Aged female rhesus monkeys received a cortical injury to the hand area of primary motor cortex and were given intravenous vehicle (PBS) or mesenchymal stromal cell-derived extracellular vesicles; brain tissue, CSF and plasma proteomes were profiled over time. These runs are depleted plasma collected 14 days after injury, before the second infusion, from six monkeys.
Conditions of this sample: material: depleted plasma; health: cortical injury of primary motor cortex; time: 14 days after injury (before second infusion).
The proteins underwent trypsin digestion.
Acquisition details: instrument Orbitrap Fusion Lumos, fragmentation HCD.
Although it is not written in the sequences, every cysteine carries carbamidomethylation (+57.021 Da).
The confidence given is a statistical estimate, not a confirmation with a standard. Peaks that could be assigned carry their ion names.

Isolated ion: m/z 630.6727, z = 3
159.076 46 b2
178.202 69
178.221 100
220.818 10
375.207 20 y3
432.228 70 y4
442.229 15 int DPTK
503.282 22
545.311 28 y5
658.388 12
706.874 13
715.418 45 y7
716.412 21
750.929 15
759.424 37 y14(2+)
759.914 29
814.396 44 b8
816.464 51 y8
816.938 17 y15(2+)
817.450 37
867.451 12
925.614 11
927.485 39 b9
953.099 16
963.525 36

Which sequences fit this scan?
SAVDPTKDIFTGLIGPMK [99%]